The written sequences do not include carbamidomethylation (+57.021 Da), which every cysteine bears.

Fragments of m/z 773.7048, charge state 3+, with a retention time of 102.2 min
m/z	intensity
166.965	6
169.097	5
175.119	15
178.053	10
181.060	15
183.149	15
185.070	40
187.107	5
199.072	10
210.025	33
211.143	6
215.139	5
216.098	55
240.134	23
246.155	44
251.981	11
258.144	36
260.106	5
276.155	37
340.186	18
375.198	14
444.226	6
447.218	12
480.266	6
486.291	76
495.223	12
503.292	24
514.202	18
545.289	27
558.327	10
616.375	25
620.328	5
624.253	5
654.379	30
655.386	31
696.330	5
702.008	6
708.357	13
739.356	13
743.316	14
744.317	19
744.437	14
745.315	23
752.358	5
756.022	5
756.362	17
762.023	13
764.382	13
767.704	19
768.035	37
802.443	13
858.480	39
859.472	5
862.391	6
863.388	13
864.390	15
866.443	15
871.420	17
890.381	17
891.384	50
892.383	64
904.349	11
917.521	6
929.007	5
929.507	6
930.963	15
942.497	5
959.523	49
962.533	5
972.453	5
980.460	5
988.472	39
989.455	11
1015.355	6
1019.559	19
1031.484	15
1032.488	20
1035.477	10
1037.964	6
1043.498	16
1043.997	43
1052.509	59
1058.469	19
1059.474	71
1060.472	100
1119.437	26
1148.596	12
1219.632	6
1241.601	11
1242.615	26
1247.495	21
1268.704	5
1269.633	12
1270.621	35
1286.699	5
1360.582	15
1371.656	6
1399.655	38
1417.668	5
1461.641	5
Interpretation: SQQDEERMDQLTNQLKEAR - very strong, 99%
Molecular formula: C92H155N31O37S; Calculated mass: 2318.0921 Da; Explained intensity: 32%; Protein: Tropomyosin-2 (Tm2, P09491); Taxon: Drosophila melanogaster
Labelled peaks: 1052.509 -> y17(2+) | 216.098 -> b2 | 959.523 -> y8 | 246.155 -> y2 | 1043.997 -> y17-NH3(2+) | 858.480 -> y7 | 988.472 -> y16(2+) | 768.035 -> p-NH3(3+) | 1119.437 -> b9 | 616.375 -> y5 | 503.292 -> y4 | 1247.495 -> b10 | 767.704 -> p-H2O(3+) | 1043.498 -> y17-H2O(2+) | 1360.582 -> b11 | 866.443 -> y14(2+) | 175.119 -> y1 | 930.963 -> y15(2+) | 744.437 -> y6 | 375.198 -> y3 | 199.072 -> b2-NH3 | 702.008 -> y17(3+) | 480.266 -> y8(2+) | 942.497 -> y8-NH3 | 624.253 -> b10(2+)

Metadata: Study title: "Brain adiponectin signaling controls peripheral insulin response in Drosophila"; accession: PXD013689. The sample originates from Drosophila melanogaster. Proteins were subjected to digestion with trypsin. Instrument: Q Exactive.